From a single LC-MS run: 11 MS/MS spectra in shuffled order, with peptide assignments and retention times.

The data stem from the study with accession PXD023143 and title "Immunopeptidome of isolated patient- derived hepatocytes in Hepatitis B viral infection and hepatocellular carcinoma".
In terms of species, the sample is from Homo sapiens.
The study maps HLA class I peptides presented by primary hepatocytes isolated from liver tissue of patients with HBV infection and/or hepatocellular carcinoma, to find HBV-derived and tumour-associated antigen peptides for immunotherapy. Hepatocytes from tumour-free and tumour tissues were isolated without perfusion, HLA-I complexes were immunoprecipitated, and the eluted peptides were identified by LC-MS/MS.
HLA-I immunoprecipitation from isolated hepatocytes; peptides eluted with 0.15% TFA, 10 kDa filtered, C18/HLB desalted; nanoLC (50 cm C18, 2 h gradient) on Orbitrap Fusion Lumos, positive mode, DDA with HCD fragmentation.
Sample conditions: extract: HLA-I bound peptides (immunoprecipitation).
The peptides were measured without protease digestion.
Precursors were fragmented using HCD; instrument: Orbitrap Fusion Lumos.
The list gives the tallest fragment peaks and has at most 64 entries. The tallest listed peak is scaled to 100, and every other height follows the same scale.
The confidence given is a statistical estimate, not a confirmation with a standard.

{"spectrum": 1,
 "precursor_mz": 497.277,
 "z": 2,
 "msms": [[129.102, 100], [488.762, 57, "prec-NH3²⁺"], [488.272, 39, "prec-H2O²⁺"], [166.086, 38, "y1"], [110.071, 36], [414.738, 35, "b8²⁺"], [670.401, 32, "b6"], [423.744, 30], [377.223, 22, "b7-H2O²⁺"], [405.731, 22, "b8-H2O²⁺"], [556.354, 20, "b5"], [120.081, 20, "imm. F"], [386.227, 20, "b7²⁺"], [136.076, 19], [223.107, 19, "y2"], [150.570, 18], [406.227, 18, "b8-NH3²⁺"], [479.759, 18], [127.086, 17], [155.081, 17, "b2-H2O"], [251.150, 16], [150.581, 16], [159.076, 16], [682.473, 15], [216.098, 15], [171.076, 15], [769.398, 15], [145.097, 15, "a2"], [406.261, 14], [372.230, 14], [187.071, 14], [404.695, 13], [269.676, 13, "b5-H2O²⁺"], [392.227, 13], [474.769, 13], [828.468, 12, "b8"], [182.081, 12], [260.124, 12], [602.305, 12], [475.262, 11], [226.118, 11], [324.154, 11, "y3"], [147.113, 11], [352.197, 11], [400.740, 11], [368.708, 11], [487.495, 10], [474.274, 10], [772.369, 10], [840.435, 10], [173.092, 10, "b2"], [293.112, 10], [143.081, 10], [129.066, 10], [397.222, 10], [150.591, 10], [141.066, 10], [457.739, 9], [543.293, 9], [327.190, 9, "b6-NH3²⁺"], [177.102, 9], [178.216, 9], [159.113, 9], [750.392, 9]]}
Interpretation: ATRKVNTGF [99%]
tR = 31.7 min

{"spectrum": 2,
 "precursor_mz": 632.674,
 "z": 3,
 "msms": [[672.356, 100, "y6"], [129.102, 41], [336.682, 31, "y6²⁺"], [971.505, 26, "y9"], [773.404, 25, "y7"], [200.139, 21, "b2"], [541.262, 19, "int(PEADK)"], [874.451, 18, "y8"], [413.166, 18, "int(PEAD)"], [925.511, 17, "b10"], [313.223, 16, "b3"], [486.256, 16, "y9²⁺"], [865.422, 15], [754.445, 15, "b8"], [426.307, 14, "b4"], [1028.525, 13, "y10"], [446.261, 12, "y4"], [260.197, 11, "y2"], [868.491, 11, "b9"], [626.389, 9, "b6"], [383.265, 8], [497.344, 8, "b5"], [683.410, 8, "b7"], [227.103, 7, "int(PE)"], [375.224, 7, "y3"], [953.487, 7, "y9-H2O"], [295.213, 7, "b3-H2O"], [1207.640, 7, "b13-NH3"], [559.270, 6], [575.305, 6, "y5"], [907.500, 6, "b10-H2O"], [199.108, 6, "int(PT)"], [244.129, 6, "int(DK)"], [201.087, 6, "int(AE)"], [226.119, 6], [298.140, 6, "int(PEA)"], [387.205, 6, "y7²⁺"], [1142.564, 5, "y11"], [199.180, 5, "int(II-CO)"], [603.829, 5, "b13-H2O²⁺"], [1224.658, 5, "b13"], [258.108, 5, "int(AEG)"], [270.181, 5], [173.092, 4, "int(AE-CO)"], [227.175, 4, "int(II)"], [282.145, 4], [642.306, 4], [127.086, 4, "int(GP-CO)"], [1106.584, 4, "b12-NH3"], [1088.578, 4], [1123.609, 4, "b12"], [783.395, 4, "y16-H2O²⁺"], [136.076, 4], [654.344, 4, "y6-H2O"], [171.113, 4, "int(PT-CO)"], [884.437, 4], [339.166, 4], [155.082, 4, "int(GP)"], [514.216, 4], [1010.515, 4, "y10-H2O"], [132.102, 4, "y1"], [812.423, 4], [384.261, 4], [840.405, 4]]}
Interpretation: AKIIAEGANGPTTPEADKI [99%]
tR = 51.4 min

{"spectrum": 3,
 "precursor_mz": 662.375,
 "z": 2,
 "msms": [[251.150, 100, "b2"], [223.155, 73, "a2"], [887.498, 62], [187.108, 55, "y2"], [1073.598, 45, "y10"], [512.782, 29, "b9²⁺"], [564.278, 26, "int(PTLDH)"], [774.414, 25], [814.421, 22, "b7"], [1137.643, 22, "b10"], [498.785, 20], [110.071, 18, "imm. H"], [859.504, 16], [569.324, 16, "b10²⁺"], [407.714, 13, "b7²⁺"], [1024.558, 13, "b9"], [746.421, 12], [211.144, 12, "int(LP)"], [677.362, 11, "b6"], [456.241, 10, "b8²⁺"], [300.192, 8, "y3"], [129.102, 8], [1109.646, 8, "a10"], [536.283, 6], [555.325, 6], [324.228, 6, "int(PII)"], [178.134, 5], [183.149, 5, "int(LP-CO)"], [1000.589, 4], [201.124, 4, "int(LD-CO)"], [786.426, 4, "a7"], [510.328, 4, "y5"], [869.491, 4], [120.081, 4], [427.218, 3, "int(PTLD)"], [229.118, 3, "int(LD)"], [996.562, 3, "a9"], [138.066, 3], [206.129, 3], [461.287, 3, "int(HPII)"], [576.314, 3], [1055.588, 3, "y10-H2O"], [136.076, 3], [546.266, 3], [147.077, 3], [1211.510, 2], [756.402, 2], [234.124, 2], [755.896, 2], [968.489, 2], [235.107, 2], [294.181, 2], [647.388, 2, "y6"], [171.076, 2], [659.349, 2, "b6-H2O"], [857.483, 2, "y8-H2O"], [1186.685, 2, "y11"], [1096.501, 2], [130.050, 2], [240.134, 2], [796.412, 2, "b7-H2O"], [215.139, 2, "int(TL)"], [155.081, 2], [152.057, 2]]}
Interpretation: HLPTLDHPIIPA [90%] or HLPTDLHPIIPA [5%]
Two adjacent residues could be the other way round.
tR = 68.3 min

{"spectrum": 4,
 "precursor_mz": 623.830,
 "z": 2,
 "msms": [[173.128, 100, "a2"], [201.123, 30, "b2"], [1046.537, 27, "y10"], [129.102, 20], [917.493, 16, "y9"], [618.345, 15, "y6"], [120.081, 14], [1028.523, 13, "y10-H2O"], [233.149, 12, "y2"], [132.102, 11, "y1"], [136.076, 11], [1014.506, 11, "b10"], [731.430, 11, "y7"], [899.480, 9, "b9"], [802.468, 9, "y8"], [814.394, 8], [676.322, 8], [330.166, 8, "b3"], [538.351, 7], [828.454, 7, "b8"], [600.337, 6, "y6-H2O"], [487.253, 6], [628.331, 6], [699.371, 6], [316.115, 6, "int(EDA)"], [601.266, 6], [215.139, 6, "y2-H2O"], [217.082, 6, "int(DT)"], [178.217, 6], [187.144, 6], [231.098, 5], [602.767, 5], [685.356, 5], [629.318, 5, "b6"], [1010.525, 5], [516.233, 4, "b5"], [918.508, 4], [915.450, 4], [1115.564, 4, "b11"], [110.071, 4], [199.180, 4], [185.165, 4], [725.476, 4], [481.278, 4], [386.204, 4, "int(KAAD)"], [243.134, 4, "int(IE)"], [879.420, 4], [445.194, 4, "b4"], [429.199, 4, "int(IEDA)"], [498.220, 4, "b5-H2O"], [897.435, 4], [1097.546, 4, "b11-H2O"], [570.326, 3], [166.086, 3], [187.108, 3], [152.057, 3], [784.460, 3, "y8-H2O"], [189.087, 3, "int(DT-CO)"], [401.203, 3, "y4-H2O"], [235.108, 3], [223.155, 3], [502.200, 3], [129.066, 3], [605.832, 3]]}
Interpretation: SIEDALKAADTI [99%]
tR = 76.9 min

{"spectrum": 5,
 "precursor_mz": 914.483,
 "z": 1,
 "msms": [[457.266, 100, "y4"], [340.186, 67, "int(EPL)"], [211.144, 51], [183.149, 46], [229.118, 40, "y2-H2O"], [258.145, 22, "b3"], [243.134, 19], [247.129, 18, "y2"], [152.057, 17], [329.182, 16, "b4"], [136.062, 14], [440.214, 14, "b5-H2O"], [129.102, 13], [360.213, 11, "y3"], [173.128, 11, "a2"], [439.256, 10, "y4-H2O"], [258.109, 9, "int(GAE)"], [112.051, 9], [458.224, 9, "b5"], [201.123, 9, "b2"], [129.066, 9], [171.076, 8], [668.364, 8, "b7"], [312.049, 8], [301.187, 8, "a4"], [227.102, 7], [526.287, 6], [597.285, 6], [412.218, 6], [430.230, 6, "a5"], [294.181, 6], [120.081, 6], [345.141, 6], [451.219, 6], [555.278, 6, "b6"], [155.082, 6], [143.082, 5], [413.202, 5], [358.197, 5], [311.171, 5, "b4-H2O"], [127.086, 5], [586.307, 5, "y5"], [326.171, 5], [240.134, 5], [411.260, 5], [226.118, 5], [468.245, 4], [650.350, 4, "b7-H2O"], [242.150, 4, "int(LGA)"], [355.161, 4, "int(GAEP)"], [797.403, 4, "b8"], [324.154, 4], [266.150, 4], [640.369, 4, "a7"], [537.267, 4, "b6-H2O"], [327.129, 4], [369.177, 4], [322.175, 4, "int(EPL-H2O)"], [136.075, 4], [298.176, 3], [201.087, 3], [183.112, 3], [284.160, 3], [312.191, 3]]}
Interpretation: SLGAEPLEV [99%]
tR = 71.8 min

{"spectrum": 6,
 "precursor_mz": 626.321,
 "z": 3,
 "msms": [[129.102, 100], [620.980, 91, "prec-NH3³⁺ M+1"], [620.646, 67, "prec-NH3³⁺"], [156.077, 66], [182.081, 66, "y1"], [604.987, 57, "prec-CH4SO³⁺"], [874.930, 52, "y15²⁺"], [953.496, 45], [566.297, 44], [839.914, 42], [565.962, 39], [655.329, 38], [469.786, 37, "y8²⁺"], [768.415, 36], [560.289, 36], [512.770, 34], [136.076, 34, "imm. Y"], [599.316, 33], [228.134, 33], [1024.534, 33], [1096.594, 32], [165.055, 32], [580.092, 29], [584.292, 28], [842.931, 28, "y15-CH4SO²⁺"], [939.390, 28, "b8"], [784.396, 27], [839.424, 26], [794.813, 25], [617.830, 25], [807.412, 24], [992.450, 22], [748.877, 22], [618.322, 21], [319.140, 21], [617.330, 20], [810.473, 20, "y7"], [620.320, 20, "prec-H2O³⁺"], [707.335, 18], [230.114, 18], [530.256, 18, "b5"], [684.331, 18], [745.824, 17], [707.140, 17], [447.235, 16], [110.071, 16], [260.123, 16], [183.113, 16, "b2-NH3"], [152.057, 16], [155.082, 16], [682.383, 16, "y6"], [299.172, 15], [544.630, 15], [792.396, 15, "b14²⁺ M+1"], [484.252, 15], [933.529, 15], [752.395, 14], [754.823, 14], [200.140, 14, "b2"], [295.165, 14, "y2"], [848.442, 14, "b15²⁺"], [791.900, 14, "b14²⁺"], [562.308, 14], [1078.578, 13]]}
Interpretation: KASQDM[Oxidation]FDKKTKASLY [99%]
tR = 37.8 min

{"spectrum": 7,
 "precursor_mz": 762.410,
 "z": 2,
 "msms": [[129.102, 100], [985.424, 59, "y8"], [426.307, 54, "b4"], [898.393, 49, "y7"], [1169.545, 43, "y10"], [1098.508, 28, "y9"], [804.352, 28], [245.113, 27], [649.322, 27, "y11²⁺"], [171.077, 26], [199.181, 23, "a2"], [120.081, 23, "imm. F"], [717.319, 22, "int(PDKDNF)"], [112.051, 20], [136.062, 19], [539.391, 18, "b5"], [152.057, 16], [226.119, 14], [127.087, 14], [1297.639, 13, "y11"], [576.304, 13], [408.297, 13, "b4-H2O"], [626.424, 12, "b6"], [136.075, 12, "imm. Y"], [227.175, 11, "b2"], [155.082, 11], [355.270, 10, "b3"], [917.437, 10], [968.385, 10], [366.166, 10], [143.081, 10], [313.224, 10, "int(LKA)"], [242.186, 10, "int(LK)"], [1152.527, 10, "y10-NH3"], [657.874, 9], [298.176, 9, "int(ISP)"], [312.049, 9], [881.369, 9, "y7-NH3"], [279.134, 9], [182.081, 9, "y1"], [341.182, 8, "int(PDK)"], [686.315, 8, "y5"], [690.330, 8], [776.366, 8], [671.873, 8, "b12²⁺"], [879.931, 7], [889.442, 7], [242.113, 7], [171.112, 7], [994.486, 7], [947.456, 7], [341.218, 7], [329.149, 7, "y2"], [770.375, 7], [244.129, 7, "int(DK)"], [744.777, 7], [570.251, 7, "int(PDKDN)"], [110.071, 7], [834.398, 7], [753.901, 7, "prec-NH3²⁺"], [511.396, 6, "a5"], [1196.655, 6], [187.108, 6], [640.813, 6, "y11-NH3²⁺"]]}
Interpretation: LLKAISPDKDNFY [99%]
tR = 60.7 min

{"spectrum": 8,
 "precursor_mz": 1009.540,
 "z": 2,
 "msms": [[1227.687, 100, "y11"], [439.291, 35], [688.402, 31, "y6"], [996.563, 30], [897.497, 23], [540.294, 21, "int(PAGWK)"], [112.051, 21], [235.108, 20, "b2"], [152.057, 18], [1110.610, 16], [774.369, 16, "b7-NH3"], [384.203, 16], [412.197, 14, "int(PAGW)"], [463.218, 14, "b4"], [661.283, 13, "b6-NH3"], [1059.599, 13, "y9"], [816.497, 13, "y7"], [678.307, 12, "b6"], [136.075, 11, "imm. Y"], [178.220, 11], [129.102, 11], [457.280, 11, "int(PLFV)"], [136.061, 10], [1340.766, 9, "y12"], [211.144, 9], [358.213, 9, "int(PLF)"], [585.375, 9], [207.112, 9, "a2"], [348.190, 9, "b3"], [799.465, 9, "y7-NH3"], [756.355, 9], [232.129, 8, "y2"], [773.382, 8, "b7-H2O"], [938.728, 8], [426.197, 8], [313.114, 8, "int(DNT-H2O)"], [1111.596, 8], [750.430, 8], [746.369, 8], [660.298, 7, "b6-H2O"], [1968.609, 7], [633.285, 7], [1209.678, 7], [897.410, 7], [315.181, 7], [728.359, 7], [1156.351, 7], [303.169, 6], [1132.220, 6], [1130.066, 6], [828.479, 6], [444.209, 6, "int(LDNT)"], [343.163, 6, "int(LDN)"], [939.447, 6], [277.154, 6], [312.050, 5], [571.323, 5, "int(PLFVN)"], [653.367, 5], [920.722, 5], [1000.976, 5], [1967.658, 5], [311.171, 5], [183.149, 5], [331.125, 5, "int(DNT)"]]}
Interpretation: YALDNTLPAGWKPLFVNV [99%]
tR = 99.1 min

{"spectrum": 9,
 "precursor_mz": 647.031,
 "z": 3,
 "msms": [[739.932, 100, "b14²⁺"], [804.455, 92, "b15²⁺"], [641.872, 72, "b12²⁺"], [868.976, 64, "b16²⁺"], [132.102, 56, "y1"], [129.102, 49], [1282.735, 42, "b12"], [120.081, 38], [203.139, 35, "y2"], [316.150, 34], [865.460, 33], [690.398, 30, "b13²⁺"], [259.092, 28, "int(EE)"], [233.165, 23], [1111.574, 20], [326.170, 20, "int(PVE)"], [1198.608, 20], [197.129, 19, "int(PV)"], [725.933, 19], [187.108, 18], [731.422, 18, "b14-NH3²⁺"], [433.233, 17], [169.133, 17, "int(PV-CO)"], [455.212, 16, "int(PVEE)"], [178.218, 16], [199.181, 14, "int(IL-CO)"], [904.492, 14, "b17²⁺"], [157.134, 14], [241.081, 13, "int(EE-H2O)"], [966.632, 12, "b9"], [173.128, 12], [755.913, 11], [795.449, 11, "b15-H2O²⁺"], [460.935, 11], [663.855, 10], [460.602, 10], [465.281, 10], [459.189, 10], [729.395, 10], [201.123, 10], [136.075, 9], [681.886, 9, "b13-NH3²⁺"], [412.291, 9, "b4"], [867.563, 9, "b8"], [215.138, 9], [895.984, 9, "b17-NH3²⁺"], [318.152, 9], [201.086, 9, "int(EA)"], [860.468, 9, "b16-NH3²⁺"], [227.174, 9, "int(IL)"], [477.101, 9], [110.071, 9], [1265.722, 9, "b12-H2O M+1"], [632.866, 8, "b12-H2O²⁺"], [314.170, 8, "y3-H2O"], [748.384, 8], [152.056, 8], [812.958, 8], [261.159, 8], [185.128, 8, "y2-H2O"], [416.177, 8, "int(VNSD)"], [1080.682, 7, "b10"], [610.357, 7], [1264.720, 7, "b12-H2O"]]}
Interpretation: KLGILDKVVNSDPVEEAI [99%]
tR = 80.0 min

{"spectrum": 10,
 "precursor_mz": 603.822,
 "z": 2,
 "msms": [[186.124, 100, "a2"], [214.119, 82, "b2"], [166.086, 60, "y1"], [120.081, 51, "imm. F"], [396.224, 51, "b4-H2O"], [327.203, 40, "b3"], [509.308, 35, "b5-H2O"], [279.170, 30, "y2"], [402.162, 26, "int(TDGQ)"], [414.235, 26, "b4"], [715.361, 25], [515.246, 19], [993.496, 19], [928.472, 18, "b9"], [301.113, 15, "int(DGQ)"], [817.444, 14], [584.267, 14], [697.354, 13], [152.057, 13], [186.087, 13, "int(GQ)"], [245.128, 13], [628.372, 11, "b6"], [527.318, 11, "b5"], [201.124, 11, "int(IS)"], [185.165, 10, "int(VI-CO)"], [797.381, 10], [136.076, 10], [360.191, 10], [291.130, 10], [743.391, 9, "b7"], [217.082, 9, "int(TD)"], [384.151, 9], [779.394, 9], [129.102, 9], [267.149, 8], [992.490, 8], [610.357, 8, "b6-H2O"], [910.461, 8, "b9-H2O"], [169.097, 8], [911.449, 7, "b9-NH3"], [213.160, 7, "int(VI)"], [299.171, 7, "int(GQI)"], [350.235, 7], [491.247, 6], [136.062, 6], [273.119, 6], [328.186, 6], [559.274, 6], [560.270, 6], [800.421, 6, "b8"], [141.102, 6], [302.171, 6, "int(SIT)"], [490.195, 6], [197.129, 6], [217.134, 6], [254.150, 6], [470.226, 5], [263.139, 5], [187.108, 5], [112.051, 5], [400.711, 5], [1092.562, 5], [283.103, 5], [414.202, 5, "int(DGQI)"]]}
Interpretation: NVISITDGQIF [99%]
tR = 90.4 min

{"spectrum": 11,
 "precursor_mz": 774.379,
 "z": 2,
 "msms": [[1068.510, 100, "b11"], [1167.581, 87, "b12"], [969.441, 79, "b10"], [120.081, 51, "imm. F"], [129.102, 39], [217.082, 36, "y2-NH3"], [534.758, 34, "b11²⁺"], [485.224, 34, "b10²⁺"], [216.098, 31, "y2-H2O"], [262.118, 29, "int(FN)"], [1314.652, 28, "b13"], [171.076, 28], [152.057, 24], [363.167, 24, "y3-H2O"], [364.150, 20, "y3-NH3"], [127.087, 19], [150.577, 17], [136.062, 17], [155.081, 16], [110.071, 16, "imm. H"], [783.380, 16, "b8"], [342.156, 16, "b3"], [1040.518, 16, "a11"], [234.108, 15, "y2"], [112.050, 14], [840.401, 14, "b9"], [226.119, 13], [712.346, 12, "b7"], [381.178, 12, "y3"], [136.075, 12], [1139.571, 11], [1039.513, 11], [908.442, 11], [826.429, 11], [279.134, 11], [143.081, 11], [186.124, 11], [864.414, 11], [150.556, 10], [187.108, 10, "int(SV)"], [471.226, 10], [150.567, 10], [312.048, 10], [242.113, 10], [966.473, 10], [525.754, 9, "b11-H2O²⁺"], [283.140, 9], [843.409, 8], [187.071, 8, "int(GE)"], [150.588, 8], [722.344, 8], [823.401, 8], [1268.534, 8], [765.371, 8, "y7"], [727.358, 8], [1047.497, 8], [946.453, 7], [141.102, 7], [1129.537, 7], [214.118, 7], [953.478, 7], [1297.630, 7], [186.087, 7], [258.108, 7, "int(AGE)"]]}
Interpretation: FGHPSSVAGEVVFNT [99%]
tR = 66.7 min